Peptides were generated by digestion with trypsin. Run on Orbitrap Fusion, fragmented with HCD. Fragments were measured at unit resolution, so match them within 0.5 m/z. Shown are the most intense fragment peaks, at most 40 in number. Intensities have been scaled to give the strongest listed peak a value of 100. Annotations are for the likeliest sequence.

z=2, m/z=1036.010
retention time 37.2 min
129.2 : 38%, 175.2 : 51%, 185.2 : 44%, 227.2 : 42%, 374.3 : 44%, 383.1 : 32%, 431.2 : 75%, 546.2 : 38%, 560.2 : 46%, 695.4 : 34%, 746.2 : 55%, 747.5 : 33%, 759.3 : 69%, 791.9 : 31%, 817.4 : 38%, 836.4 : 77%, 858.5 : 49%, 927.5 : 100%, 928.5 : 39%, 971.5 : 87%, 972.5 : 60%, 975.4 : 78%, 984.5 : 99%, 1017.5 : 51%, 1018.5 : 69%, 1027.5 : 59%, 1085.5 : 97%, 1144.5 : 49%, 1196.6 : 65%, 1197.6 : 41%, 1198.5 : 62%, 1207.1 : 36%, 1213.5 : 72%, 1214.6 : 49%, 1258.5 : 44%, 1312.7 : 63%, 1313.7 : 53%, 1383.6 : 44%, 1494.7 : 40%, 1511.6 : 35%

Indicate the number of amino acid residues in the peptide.
It has 19 residues.

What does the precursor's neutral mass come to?
2070.005 Da; that is (m/z − 1.00728) times 2.

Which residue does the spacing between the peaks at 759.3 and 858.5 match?
The match is valine (V): gap 99.2, residue mass 99.1.

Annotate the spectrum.
185.2 is b2+, 431.2 is b4+, 560.2 is b5+, 759.3 is b7+, 858.5 is b8+, 927.5 is y8+, 928.5 is y8+ isotope, 984.5 is y9+, 1085.5 is y10+, 1144.5 is b11+, 1213.5 is y11+, 1214.6 is y11+ isotope, 1312.7 is y12+, 1313.7 is y12+ isotope, 1383.6 is y13+, 1511.6 is y14+

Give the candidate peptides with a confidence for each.
  SPM(ox)VEQAVQTGPLENQAQK (prob. 99%)

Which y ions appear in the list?
y8, y9, y10, y11, y12, y13 and y14.